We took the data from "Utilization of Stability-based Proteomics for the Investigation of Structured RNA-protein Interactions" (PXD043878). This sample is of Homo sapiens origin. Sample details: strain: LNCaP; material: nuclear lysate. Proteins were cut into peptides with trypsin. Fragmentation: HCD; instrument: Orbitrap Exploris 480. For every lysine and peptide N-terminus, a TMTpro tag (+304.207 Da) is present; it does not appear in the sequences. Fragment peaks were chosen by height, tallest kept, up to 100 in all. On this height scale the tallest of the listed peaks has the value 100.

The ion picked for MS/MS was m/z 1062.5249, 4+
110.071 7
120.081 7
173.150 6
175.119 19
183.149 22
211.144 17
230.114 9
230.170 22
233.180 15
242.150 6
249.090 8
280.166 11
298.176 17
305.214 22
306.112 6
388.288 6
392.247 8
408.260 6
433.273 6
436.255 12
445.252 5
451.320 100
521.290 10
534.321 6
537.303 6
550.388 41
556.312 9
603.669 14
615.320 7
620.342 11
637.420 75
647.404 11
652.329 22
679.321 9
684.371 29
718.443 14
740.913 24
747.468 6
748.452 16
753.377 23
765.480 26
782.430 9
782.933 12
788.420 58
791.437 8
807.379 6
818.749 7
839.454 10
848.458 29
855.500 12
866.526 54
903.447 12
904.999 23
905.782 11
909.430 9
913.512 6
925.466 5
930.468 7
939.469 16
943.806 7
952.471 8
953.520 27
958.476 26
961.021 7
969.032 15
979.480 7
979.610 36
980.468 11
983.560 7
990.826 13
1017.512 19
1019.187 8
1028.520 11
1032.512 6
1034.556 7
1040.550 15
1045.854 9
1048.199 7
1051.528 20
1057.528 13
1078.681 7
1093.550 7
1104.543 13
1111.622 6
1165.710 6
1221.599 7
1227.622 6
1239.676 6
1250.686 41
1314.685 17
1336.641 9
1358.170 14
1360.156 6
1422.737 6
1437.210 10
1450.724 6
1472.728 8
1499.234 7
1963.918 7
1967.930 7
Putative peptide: QTIAHQQQQLTNLQMAAVTM[Oxidation]GFGDPLSPLQSM[Oxidation]AAQR
Probability: 75%
Other candidates: QTIAHQQQQLTNLQM[Oxidation]AAVTMGFGDPLSPLQSM[Oxidation]AAQR (15%)
Protein: Poly(U)-binding-splicing factor PUF60 (PUF60, Q9UHX1)
Protein positions: 86-121
Neutral mass: 4246.070 Da
Peak annotations under the best match: 110.071 = immonium H; 120.081 = immonium F; 175.119 = y1; 242.150 = int AAV; 280.166 = int PLS-18; 298.176 = int PLS; 305.214 = cleaved tag; 306.112 = int TM[Oxidation]G; 433.273 = b1; 445.252 = y4; 534.321 = b2; 556.312 = b7^2+; 615.320 = y6-64; 620.342 = b8^2+; 647.404 = b3; 679.321 = y6; 684.371 = b9^2+; 718.443 = b4; 740.913 = b10^2+; 782.430 = b11-18^2+; 782.933 = b11-18^2+ isotope; 791.437 = b11^2+; 807.379 = y7; 839.454 = b12-18^2+; 848.458 = b12^2+; 855.500 = b5; 904.999 = b13^2+; 953.520 = y9-64; 969.032 = b14^2+; 983.560 = b6; 1017.512 = y9; 1034.556 = b15^2+; 1040.550 = y10-64; 1104.543 = y10; 1111.622 = b7; 1239.676 = b8; 1250.686 = y12-64; 1314.685 = y12; 1422.737 = y14-64